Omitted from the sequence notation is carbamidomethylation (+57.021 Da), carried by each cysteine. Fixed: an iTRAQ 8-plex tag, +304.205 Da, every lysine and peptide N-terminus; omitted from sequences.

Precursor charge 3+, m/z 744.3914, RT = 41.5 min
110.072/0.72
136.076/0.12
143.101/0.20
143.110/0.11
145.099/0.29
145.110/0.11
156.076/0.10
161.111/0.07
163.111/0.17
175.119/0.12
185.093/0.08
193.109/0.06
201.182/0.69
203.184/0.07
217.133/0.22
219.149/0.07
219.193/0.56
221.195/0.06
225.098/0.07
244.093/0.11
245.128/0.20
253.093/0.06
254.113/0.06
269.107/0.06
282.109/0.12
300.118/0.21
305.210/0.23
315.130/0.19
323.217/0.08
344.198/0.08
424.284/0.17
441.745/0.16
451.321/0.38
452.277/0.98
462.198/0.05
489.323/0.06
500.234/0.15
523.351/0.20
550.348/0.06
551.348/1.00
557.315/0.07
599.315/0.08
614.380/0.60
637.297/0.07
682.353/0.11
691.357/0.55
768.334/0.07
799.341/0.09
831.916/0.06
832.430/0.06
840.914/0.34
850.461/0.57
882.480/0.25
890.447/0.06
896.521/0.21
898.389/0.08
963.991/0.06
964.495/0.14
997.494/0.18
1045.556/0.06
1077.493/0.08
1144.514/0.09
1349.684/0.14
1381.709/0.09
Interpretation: FVPSDPSSLDHMYK (near certain)
Modifications: only the fixed ones | Mass error: -1.3 ppm | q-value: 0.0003 | Observed mass: 2230.152 Da
Assigned peaks:
451.321,y1
614.380,y2
882.480,y4
441.745,y4++
599.315,y7++
1381.709,y9
691.357,y9++
840.914,y12++
890.447,y13++
452.277,b1
551.348,b2
850.461,b5
1349.684,b10
682.353,y9-H2O++
424.284,a1
523.351,a2
185.093,internal PS
225.098,internal DH-CO
253.093,internal DH
269.107,internal HM
282.109,internal PSD-H2O
300.118,internal PSD
500.234,internal PSSLD
637.297,internal PSSLDH
110.072,imm. H
136.076,imm. Y
305.210,intact tag

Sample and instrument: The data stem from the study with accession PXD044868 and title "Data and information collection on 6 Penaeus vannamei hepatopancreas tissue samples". The specimen is from Penaeus vannamei. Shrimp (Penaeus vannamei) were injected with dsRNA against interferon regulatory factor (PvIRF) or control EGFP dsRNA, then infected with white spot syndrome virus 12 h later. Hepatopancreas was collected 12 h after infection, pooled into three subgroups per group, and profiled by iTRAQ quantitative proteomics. Recorded for this sample: material: hepatopancreas; treatment: white spot syndrome virus infection; time: 12 h post infection. Digestion enzyme: trypsin. MS used: Q Exactive HF.